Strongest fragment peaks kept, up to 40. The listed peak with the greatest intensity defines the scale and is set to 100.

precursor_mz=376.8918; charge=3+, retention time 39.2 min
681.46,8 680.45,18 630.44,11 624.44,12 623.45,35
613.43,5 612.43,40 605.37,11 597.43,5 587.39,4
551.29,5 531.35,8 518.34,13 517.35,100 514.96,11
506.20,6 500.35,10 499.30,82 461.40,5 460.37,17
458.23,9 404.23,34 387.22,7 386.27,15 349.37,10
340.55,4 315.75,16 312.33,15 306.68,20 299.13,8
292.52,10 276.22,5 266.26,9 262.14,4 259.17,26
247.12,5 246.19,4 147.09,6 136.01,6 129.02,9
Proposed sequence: KQELLLQEK
Probability correct: 0.99
Mods: none; Formula: C50H89N13O16; Precursor error: -1.3 ppm; Share of listed intensity explained: 60%; Taxon: Mesomycoplasma hyopneumoniae; Order not shown by the fragments: K1-E3
Fragment matches: y(1) (147.09), y(4)^2 or y(2)-NH3 (259.17), y(2) (276.22), b(5)^2 or y(5)-H2O^2 (306.68), y(5)^2 (315.75), b(3) (386.27), y(3) (404.23), b(4) (499.30), b(4) isotope (500.35), y(4) (517.35), y(4) isotope (518.34), b(5) (612.43), y(5) (630.44)

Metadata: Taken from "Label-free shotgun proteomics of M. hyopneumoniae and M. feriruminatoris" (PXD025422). Species in the dataset: Mesomycoplasma hyopneumoniae 232 and Mycoplasma feriruminatoris. The sample: strain: 232; material: cells; medium: Hayflick medium without glucose with 0.5% sodium pyruvate; time: 48 h growth. Enzymatic digestion was performed using trypsin. Fragmentation: CID; instrument: LTQ Orbitrap Velos. Fragment m/z values are accurate only to about 0.5.